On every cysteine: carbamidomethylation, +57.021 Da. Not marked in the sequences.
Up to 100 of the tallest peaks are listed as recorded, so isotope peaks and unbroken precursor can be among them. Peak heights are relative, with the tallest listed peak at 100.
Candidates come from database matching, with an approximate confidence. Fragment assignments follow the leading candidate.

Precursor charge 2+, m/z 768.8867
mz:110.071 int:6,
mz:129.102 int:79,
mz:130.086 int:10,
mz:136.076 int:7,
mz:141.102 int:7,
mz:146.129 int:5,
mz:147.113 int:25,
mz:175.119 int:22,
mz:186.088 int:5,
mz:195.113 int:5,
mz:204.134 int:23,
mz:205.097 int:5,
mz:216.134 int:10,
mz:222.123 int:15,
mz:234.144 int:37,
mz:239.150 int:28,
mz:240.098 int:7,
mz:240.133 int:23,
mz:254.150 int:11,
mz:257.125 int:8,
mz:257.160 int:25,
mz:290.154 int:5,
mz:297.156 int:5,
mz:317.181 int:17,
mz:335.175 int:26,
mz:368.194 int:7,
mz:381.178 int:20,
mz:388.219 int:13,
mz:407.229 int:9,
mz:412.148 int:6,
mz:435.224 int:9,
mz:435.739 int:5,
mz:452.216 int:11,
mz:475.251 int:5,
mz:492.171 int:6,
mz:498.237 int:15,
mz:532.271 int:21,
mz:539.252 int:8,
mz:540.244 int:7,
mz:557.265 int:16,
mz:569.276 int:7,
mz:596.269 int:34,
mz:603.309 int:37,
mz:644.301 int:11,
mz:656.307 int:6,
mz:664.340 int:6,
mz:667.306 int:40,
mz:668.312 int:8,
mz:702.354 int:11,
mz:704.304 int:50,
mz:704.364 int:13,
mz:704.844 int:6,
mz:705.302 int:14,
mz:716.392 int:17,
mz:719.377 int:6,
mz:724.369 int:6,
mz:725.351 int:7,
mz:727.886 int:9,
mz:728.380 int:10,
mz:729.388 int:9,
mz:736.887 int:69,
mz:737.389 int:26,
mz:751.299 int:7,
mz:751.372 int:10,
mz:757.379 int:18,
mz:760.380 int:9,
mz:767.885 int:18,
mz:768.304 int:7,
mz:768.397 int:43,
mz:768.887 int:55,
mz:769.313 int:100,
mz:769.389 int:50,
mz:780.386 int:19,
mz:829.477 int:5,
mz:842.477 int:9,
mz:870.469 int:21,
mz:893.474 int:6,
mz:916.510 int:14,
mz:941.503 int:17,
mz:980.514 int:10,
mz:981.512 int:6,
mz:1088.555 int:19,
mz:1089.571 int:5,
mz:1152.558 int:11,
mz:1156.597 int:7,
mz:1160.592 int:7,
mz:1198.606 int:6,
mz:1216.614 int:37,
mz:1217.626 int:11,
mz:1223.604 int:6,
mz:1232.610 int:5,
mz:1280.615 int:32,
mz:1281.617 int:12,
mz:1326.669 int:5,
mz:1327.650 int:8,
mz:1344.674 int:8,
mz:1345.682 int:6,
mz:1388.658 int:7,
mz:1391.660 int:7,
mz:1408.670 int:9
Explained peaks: {"147.113": "y1", "234.144": "y2", "381.178": "y3", "452.216": "y4", "539.252": "y5", "596.269": "y6", "667.306": "y7", "780.386": "y8", "893.474": "y9", "980.514": "y10", "1152.558": "y12", "1223.604": "y13", "1280.615": "y14", "1408.670": "y15", "704.844": "y15^2+", "257.160": "b2", "557.265": "b6", "644.301": "b7", "757.379": "b8", "870.469": "b9", "435.739": "b9^2+", "941.503": "b10", "1156.597": "b13", "129.102": "y1-H2O", "130.086": "y1-NH3", "216.134": "y2-H2O", "317.181": "y3-CH4SO", "388.219": "y4-CH4SO", "475.251": "y5-CH4SO", "532.271": "y6-CH4SO", "603.309": "y7-CH4SO", "716.392": "y8-CH4SO", "829.477": "y9-CH4SO", "916.510": "y10-CH4SO", "1088.555": "y12-CH4SO", "1216.614": "y14-CH4SO", "1344.674": "y15-CH4SO", "1391.660": "y15-NH3", "239.150": "b2-H2O", "240.133": "b2-NH3", "297.156": "b3-NH3", "368.194": "b4-NH3", "540.244": "b6-NH3", "1326.669": "b15-CH4SO", "729.388": "a8", "842.477": "a9", "736.887": "parent-CH4SO^2+", "760.380": "parent-NH3^2+", "768.887": "parent^2+", "186.088": "int(GAG)", "257.125": "int(QGA)", "668.312": "y7 iso1", "737.389": "parent-CH4SO^2+ iso1", "769.389": "parent^2+ iso1", "981.512": "y10 iso1", "1217.626": "y14-CH4SO iso1", "1281.617": "y14 iso1", "1345.682": "y15-CH4SO iso1"}
Putative peptide: KQGAGDSLIAGSAM(ox)SK (confidence 0.99)
PTMs: oxidation on M14
Molecular formula: C62H109N19O24S
Precursor mass error: -1.6 ppm
Share of listed intensity explained: 65%
Bond coverage: 14 of 15
Observed mass: 1535.759 Da

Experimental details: Species sampled: Homo sapiens. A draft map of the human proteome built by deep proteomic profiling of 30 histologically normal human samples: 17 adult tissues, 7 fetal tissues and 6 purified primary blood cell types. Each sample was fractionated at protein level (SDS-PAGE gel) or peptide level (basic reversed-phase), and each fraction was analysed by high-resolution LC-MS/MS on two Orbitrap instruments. Sample conditions: clinical group: histologically normal; time: adult; material: ovary; extract: SDS-PAGE gel protein fractionation; method: gel fractionation, LTQ Orbitrap Elite; fraction: 21. Digested with trypsin. Fragmentation type: HCD.